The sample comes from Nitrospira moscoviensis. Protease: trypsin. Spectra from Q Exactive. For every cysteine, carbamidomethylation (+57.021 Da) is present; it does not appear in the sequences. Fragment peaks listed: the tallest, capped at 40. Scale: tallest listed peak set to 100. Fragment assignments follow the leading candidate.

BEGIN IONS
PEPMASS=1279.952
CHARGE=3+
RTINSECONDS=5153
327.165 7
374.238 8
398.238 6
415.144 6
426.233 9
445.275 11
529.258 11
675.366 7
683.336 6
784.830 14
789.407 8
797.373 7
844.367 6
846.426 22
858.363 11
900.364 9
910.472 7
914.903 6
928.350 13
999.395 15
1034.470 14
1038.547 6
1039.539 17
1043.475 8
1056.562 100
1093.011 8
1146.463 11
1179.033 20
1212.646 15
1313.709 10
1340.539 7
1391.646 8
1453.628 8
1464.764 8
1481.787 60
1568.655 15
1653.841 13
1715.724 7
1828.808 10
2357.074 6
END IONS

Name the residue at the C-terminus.
K = lysine.

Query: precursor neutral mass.
3836.834 Da [(m/z − 1.00728) × 3].

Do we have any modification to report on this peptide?
The answer is no.

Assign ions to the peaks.
374.238 → y3 +NLK
445.275 → y4 +A
675.366 → y6 +TE
789.407 → y7 +N
846.426 → y8 +G
1056.562 → y10 +PI
1212.646 → y12 +GV
1313.709 → y13 +T
1481.787 → y15 +PA
1653.841 → y17 +GD
928.350 → b9
999.395 → b10 +A
1146.463 → b11 +F
1340.539 → b13 +GH
1453.628 → b14 +L
1568.655 → b15 +D
784.830 → b15 2+
1715.724 → b16 +F
858.363 → b16 2+
1828.808 → b17 +L
914.903 → b17 2+
1043.475 → b19 2+ +KE
1093.011 → b20 2+ +V
2357.074 → b22 +GD
1179.033 → b22 2+
1391.646 → b27 2+
1038.547 → y10-H2O
1039.539 → y10-NH3
1464.764 → y15-NH3
415.144 → b4-H2O
1034.470 → b19-H2O 2+
900.364 → a9
327.165 → internal PATG
426.233 → internal PATGV

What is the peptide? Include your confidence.
DTSEAETGHAFGHLDFLKEVGDPATGVPIGNTEANLK
Match confidence: high
Lower-ranked matches: -

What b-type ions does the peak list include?
b9, b10, b11, b13, b14, b15, b16, b17, b19, b20, b22 and b27.